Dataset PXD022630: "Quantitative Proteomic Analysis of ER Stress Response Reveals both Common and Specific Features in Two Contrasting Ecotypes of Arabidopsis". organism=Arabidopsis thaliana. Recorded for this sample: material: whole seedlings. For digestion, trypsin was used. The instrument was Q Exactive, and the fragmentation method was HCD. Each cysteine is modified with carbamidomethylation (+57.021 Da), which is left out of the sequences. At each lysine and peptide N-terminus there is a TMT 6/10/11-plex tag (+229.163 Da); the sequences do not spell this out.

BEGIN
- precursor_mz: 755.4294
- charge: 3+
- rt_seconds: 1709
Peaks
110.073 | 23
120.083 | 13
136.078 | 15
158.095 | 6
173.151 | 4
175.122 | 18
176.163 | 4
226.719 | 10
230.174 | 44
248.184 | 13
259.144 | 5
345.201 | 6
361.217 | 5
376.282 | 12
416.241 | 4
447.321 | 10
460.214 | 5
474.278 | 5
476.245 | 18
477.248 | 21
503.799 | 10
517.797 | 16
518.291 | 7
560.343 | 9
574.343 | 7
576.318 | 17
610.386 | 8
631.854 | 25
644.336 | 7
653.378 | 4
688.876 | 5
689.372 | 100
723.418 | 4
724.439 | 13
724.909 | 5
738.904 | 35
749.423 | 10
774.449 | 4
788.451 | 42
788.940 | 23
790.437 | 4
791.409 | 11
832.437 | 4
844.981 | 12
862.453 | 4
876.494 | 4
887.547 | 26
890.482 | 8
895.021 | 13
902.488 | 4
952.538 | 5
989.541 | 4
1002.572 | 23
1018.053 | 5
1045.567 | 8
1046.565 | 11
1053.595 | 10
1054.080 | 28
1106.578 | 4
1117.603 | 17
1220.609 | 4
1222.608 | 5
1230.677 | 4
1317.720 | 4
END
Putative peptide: MDKNSIDDVVLVGGSTR
Confidence: 0.99
Other contenders: none
Elemental formula: C90[13C]8H168N24[15N]2O32S | Calculated mass: 2263.2248 Da | Explained intensity: 56% | From protein: Heat shock 70 kDa protein 3 (HSP70-3, O65719) | Position in protein: 332-348 | Species: Arabidopsis thaliana | Measured neutral mass: 2263.266 Da | Order not shown by the fragments: K3-N4, G13-T16
Fragment matches: b8++ at 689.372; cleaved tag at 230.174; b9++ at 738.904; y9+ at 887.547; b7++ at 631.854; y10+ at 1002.572; y5+ at 477.248; y1+ at 175.122; b2+ at 476.245; y11+ at 1117.603; y6+ at 576.318; b5++ at 517.797; y15++ at 895.021; b11++ at 844.981; precursor-H2O+++ at 749.423; b16++ at 1045.567; b5++ M+1 at 518.291; b6++ at 574.343; y1-NH3+ at 158.095; y7++ at 345.201; b4++ at 474.278; b1+ at 361.217; y16++ at 952.538; y2-NH3+ at 259.144; y13+ at 1317.720; y12+ at 1230.677